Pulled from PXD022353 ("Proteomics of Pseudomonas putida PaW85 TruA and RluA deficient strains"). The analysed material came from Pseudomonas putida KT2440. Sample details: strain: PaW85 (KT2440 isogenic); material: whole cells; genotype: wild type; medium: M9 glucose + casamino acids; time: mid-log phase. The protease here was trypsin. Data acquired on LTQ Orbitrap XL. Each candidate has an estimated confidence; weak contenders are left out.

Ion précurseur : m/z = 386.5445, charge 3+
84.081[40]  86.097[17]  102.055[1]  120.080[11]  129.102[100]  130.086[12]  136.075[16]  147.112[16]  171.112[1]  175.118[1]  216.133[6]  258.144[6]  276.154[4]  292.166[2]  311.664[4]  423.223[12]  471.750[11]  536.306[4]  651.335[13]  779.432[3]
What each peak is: 84.081 -> K-NH3 immonium, 86.097 -> L/I immonium, 102.055 -> E immonium, 120.080 -> F immonium, 129.102 -> y1-H2O, 130.086 -> y1-NH3, 136.075 -> Y immonium, 147.112 -> y1, 216.133 -> b2, 258.144 -> y2-H2O, 276.154 -> y2, 292.166 -> KY internal, 311.664 -> b5++, 423.223 -> y3, 471.750 -> y7++, 536.306 -> y4, 651.335 -> y5, 779.432 -> y6
Top candidate: SKYKDLFEK
Confidence: high
Elemental formula: C54H84N12O16
Monoisotopic mass: 1156.6128 Da
Share of listed intensity explained: 99%
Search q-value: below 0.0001
Organism: Pseudomonas putida